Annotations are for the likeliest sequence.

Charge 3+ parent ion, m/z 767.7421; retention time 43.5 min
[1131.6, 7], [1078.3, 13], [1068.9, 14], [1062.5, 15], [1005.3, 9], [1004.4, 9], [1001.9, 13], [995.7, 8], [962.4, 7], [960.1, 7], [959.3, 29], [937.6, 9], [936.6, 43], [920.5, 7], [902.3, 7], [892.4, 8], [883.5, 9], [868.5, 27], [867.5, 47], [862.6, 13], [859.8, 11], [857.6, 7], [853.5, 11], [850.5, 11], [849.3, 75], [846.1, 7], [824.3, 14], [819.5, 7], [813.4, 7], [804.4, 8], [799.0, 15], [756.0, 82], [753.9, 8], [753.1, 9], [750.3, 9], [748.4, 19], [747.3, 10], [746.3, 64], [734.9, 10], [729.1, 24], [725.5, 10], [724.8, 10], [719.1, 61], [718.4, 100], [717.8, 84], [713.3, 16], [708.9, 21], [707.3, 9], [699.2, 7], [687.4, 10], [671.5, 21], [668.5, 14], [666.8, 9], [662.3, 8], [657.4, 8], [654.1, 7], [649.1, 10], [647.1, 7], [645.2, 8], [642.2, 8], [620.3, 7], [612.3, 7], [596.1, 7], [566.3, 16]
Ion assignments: 707.3 -> y5; 892.4 -> y7; 1062.5 -> y9; 596.1 -> y10++; 717.8 -> y12++; 824.3 -> y14++; 936.6 -> y16++; 867.5 -> b8; 620.3 -> b11++; 649.1 -> b12++; 862.6 -> b16++; 1004.4 -> b18++; 868.5 -> b8 iso1
Peptide matches:
  ETAKPKPDPFKGIGQEHFFK	99%
Modified residues: none | Molecular formula: C108H161N27O29 | Precursor mass error: +4.0 ppm | Matched intensity: 25% | Bond coverage: 10 of 19 | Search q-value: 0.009 | Protein match: A-kinase anchor protein 8 (AKAP8, O43823) | Location: 455-474 | Stretches of unproven order: E1-K4, P5-K6, P7-D8, P9-F10, G14-Q15, H17-F18, F19-K20

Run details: Taxonomy: Homo sapiens. Sample conditions: material: cultured cells; health: colorectal cancer; mixed cell lines: SW480 (non-metastatic) and SW620 (metastatic). The peptides come from proteins digested with trypsin. Acquisition was done on LTQ Orbitrap Velos. Fragment masses are of low resolution, good to about 0.5 m/z.